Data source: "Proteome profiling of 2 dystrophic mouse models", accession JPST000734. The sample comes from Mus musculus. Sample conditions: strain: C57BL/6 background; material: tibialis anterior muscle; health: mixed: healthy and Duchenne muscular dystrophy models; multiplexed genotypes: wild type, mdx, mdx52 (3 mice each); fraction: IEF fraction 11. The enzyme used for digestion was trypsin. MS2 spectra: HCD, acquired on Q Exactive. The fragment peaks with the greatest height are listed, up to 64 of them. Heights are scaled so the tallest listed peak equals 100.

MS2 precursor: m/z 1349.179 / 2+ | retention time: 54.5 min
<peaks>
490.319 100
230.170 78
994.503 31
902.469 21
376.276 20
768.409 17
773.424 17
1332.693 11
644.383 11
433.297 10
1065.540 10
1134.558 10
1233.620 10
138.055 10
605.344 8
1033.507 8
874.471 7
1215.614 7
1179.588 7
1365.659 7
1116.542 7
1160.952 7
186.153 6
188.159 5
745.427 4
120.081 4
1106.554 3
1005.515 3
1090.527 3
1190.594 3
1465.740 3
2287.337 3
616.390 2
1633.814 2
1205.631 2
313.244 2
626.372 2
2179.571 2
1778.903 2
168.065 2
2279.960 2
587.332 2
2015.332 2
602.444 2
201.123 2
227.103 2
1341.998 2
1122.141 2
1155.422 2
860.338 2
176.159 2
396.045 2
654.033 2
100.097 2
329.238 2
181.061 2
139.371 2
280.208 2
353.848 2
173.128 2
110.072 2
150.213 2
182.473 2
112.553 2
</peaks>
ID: [TMT6plex]-VSK[Succinyl]EEMTVVWNAPEYDGGK[TMT6plex], 0.90
Modifications: a TMT 6/10/11-plex tag on the N-terminus, succinylation on K3 and a TMT 6/10/11-plex tag on K19 | Calculated monoisotopic mass: 2696.3409 Da | Source protein: Titin (Ttn, A2ASS6) | Residues: 20196-20214 | Taxon: Mus musculus | Neutral mass: 2696.343 Da | Order taken from the database: S2-K3, P13-E14
Matched peaks: {"y3": 490.319, "tag ion": 230.170, "y7": 994.503, "b5": 902.469, "y1": 376.276, "y5": 768.409, "b4": 773.424, "b9": 1332.693, "b3": 644.383, "y2": 433.297, "y8": 1065.540, "b7": 1134.558, "b8": 1233.620, "y4": 605.344, "b6": 1033.507, "a5": 874.471, "b8-H2O": 1215.614, "y9": 1179.588, "y10": 1365.659, "b7-H2O": 1116.542, "a4": 745.427, "a7": 1106.554, "a6": 1005.515, "a3": 616.390, "a8": 1205.631, "b3-H2O": 626.372, "y4-H2O": 587.332, "int(TV)": 201.123, "int(PE)": 227.103, "b1": 329.238, "int(TV-CO)": 173.128}